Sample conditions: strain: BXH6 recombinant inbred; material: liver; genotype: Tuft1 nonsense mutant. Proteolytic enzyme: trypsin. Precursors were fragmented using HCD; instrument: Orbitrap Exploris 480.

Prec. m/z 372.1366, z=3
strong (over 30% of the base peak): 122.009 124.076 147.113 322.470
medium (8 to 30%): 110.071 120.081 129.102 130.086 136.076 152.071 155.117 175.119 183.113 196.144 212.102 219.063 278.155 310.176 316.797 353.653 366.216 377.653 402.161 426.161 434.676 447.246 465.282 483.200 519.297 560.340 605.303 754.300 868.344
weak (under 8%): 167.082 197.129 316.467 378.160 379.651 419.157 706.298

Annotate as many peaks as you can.
147.113 [y1 +K], 310.176 [y2 +Y], 605.303 [y5 +GTH], 754.300 [y6 +C[Methylthio]], 377.653 [y6++], 868.344 [y7 +N], 434.676 [y7++], 483.200 [y8++ +P], 322.470 [y8+++], 129.102 [y1-H2O], 130.086 [y1-NH3], 426.161 [y7-NH3++], 122.009 [a1], 219.063 [a2], 110.071 [imm H], 136.076 [imm Y]

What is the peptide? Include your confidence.
C[Methylthio]PNC[Methylthio]GTHYK, confident